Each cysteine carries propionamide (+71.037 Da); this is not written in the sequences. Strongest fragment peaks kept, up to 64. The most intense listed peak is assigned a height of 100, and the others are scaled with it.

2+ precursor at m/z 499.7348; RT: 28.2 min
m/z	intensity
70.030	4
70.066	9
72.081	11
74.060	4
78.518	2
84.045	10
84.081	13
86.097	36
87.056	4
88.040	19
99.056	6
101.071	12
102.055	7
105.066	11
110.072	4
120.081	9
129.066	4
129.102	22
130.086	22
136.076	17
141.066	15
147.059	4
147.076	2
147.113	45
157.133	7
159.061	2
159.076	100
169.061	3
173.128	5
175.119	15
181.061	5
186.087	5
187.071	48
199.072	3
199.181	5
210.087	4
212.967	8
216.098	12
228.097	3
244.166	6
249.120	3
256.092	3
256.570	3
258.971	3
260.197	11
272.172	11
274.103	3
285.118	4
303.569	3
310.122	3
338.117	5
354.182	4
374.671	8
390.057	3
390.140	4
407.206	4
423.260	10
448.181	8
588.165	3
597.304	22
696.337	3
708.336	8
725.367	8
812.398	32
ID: DASQCYIK
Confidence: almost certain, 99%
Modified residues: only the fixed ones; Chemical formula: C42H67N11O15S; Monoisotopic mass: 997.4539 Da; Mass error: +1.2 ppm; Explained intensity: 67%; Backbone bonds with an ion: 6 of 7; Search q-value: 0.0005; Protein match: Thioredoxin reductase 2, mitochondrial (TXNRD2, Q9N2I8); Protein positions: 429-436; Precursor neutral mass: 997.455 Da; Residues the ladder does not order: D1-A2
Assignments:
84.045: immonium Q-NH3
84.081: immonium K-NH3
86.097: immonium L/I
88.040: a1
101.071: immonium Q
129.102: y1-H2O
130.086: y1-NH3
136.076: immonium Y
147.113: y1
159.076: a2
169.061: b2-H2O
187.071: b2
216.098: internal SQ
256.092: b3-H2O
260.197: y2
274.103: b3
310.122: internal CY-CO
338.117: internal CY
423.260: y3
597.304: y4
708.336: y5-NH3
725.367: y5
812.398: y6

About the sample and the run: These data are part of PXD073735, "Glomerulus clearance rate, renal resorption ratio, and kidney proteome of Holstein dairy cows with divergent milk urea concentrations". This one is from Bos taurus. Sample details: strain: German Holstein; material: kidney cortex and medulla; medium: total mixed ration, 15% crude protein. Protease used: trypsin. MS used: Q Exactive HF.